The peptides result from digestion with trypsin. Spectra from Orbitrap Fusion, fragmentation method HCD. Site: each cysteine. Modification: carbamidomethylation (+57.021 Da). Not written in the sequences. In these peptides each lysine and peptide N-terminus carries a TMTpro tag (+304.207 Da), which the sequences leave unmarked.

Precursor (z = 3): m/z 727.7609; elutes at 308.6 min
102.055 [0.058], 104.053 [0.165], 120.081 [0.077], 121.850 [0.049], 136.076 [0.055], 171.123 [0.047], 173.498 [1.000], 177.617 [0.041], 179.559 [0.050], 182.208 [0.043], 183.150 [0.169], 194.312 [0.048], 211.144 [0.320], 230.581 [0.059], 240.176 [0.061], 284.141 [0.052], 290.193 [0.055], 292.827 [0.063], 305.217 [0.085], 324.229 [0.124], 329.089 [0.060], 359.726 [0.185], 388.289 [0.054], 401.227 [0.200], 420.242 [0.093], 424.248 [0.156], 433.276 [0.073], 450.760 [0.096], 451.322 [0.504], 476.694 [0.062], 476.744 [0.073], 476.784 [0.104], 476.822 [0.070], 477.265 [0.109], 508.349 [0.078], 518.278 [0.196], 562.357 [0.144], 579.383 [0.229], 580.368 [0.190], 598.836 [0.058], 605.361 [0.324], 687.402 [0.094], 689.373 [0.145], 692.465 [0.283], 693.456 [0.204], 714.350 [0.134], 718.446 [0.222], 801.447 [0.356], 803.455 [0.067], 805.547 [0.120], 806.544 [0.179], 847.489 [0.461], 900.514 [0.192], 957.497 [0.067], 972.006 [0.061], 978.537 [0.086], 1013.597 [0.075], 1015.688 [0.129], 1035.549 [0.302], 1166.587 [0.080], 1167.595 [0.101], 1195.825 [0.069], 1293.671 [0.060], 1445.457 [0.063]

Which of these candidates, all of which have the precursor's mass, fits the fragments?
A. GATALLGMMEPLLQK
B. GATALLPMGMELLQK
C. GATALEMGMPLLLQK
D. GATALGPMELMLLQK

The answer is C, GATALEMGMPLLLQK. b and y ions matched: 8 for A, 8 for B, 14 for C and 8 for D.

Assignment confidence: high, 99%
Ion assignments:
451.322	y1 +K
579.383	y2 +Q
290.193	y2 2+
692.465	y3 +L
805.547	y4 +L
1015.688	y6 +PL
508.349	y6 2+
433.276	b2 +GA
605.361	b4 +TA
718.446	b5 +L
847.489	b6 +E
978.537	b7 +M
1035.549	b8 +G
1166.587	b9 +M
562.357	y2-NH3
324.229	PLL internal
102.055	E immonium
104.053	M immonium
305.217	intact tag
1167.595	b9 M+1
Probably co-isolated: GDPLGGVISNYLLEK (3+), giving b2 477.265, y2 580.368, b4 687.402, b6 801.447, b7 900.514, b8 1013.597